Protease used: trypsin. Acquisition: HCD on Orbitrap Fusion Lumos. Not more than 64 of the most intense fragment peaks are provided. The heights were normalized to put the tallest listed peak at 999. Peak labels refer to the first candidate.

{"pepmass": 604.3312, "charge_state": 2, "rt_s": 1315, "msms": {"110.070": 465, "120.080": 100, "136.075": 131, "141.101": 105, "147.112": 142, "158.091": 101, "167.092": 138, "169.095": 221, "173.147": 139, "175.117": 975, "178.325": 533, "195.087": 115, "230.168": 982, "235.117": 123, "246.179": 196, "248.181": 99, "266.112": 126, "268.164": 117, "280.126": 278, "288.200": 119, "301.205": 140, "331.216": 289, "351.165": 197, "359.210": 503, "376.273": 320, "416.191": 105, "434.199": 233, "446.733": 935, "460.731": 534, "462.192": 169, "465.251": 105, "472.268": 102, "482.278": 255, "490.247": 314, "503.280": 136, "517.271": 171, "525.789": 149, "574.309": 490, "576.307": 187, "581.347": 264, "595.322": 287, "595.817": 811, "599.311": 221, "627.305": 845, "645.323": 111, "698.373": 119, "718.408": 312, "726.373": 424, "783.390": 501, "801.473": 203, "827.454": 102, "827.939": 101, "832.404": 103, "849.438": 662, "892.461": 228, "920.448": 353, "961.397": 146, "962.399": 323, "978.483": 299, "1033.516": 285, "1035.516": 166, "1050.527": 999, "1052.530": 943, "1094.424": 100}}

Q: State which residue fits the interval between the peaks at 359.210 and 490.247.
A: With a residue mass of 131.040, methionine (M) matches the gap of 131.037.

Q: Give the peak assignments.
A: 110.070 -> imm. H; 158.091 -> y1-NH3; 167.092 -> int. GH-CO; 175.117 -> y1; 195.087 -> int. GH; 230.168 -> intact tag; 288.200 -> y2; 331.216 -> a1; 359.210 -> b1; 460.731 -> b6^2; 465.251 -> y4-NH3; 482.278 -> y4; 490.247 -> b2; 517.271 -> b7^2; 581.347 -> y5; 595.322 -> precursor-H2O^2; 595.817 -> precursor-NH3^2; 599.311 -> a3; 627.305 -> b3; 698.373 -> a4; 718.408 -> y6; 726.373 -> b4; 783.390 -> b5; 832.404 -> y7-NH3; 849.438 -> y7; 892.461 -> a6; 920.448 -> b6; 1033.516 -> b7

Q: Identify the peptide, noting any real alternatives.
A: (+229.16)-EMHVGHLR
Reliability: 0.99